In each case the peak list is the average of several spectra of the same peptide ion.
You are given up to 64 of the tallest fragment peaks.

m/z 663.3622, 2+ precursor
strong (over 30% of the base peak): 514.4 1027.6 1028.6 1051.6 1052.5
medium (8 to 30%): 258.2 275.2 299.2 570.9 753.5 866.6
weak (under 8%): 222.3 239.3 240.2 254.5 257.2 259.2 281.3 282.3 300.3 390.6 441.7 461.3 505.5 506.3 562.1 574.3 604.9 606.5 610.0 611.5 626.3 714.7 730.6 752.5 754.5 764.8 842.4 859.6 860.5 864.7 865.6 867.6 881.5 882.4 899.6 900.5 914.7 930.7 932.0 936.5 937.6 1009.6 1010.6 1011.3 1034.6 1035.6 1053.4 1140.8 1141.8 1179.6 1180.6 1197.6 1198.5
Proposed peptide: NALPAERIADQK
Assignment confidence: 99%
Share of listed intensity explained: 78%
Organism: Schizosaccharomyces pombe
Residues the ladder does not order: P4-A5, R7-I8
Peak assignments: 275.2 [y2], 461.3 [y4], 730.6 [y6], 859.6 [y7], 1027.6 [y9], 514.4 [y9(2+)], 1140.8 [y10], 570.9 [y10(2+)], 606.5 [y11(2+)], 299.2 [b3], 865.6 [b8], 936.5 [b9], 1051.6 [b10], 1179.6 [b11], 257.2 [y2-18], 258.2 [y2-17], 1009.6 [y9-18], 1010.6 [y9-17], 281.3 [b3-18], 282.3 [b3-17], 1034.6 [b10-17], 1028.6 [y9 isotope], 1035.6 [b10-17 isotope], 1052.5 [b10 isotope], 1180.6 [b11 isotope]

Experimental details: Biological source: Schizosaccharomyces pombe. For these spectra the fragmentation method was CID. MS2 resolution: low (0.5 m/z tolerance).